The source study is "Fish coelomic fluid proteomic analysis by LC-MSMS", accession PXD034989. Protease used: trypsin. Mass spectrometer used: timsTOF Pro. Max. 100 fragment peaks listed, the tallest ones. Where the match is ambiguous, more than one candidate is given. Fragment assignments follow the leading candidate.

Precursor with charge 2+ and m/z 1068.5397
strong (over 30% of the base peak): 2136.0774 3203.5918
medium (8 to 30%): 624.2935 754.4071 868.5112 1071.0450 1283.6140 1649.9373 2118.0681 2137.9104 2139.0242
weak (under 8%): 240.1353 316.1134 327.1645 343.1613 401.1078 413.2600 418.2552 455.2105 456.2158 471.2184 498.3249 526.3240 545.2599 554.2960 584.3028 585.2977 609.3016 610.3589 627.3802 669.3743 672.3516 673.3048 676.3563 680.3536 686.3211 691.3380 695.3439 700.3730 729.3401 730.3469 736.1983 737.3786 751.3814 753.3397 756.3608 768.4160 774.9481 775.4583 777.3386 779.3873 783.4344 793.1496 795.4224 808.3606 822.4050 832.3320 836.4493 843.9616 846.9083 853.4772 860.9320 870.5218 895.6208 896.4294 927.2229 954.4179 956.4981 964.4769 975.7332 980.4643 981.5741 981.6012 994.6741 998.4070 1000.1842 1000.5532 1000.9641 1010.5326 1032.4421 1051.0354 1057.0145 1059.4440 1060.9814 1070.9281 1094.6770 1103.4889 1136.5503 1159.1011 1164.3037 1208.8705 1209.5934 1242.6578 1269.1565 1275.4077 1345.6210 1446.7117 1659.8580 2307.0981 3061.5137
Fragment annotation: 680.3536 (y6+); 980.4643 (y9+); 1136.5503 (y11+); 1283.6140 (y12+); 343.1613 (b3+); 471.2184 (b5+); 584.3028 (b6+); 754.4071 (b8+); 853.4772 (b9+); 1000.5532 (b10+); 624.2935 (b7-NH3+); 737.3786 (b8-NH3+); 836.4493 (b9-NH3+); 2136.0774 (parent+)
Best hit: QVDAGLGLVFGVNDAGAVFMR
Estimated probability: 90%
Mods: none
Molecular formula: C95H150N26O28S
Backbone bonds with an ion: 8 of 20
Residues the ladder does not order: Q1-D3, A4-G5, G7-L8, G11-V12, N13-A15, G16-R21